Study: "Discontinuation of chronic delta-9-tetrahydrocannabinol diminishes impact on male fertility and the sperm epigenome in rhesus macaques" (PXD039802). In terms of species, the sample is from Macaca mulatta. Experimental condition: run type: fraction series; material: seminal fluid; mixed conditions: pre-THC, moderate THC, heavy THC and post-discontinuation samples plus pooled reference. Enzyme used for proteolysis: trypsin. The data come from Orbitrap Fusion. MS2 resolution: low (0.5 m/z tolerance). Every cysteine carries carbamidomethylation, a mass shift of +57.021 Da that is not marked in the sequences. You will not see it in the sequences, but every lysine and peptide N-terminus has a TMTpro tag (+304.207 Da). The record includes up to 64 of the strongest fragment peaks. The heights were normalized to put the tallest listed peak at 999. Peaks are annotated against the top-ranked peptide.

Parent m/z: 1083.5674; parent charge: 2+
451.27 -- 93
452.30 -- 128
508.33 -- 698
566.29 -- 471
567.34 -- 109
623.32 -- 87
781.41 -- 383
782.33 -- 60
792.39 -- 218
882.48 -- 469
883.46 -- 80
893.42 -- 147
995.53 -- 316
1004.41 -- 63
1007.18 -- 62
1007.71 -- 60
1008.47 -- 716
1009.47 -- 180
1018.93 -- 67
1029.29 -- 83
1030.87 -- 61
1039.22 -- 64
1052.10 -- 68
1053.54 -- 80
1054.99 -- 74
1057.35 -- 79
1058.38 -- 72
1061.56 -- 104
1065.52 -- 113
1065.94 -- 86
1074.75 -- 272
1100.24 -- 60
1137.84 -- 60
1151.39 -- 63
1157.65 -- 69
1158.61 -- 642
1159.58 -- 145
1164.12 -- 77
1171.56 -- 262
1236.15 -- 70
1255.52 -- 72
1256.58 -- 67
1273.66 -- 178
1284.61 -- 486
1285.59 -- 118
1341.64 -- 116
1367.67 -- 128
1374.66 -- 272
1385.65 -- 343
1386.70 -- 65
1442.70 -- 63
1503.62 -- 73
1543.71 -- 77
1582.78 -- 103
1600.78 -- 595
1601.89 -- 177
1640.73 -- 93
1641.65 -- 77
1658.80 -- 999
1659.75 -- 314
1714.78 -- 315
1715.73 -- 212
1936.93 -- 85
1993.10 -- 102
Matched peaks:
451.27 → y1 +K
508.33 → y2 +G
623.32 → y3 +D
781.41 → y5 +GT
882.48 → y6 +T
995.53 → y7 +L
1158.61 → y8 +Y
1273.66 → y9 +D
1374.66 → y10 +T
1503.62 → y11 +E
1600.78 → y12 +P
1714.78 → y13 +N
452.30 → b1 +F
566.29 → b2 +N
792.39 → b4 +PE
893.42 → b5 +T
1008.47 → b6 +D
1171.56 → b7 +Y
1284.61 → b8 +L
1385.65 → b9 +T
1442.70 → b10 +G
1543.71 → b11 +T
1658.80 → b12 +D
1255.52 → y9-H2O
1582.78 → y12-H2O
1367.67 → b9-H2O
1640.73 → b12-H2O
1074.75 → p-H2O++
567.34 → b2 isotope
782.33 → y5 isotope
883.46 → y6 isotope
1009.47 → b6 isotope
1159.58 → y8 isotope
1285.59 → b8 isotope
1386.70 → b9 isotope
1601.89 → y12 isotope
1659.75 → b12 isotope
Peptide call: FNPETDYLTGTDGK
Match confidence: high
Other contenders: n/a
Formula: C84[13C]14H150N18[15N]4O32
Calculated monoisotopic mass: 2165.1138 Da
Precursor error: +3.0 ppm
Explained intensity: 82%
Backbone bonds with an ion: 13 of 13
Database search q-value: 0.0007
Species: Macaca mulatta
Precursor neutral mass: 2165.120 Da